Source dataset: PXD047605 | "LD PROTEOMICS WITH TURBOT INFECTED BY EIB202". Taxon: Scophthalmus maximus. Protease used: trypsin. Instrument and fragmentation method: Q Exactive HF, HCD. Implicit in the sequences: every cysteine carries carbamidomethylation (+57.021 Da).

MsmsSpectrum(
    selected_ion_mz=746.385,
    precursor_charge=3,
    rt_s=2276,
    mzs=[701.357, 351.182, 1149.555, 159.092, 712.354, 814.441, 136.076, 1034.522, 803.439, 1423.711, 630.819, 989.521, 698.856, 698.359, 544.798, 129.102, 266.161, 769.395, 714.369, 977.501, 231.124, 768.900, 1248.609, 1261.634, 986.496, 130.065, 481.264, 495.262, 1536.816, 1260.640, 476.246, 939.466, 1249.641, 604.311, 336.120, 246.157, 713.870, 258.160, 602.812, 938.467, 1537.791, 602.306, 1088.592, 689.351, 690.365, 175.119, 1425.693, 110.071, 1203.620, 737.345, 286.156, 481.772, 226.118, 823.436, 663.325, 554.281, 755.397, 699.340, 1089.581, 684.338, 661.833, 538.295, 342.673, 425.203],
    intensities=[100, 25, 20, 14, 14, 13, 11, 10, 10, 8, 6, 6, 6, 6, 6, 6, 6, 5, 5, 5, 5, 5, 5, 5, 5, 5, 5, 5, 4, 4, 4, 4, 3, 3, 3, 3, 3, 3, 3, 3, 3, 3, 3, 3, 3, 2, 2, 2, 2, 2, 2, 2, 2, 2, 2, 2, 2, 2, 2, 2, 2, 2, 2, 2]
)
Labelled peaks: 110.07 imm. H; 136.08 imm. Y; 159.09 imm. W; 175.12 y1; 226.12 PQ internal; 246.16 y2; 266.16 b2; 286.16 b5-H2O(2+); 336.12 DGY internal; 342.67 y6-NH3(2+); 351.18 y6(2+); 425.20 PPET internal; 476.25 y4; 495.26 b8(2+); 544.80 b9(2+); 602.31 b10(2+); 602.81 b10(2+) 13C; 604.31 y5; 630.82 b11(2+); 684.34 y6-NH3; 690.37 b6; 701.36 y6; 712.35 b12(2+); 768.90 b13(2+); 769.40 b13(2+) 13C; 803.44 b7; 814.44 y7; 977.50 y8; 986.50 y17(2+); 989.52 b8; 1034.52 y9; 1088.59 b9; 1149.56 y10; 1203.62 b10; 1248.61 y11; 1260.64 b11; 1261.63 b11 13C; 1423.71 b12
Top candidate: KHPPETIWVDGYIPQTEAR, 0.99
Formula: C102H153N27O30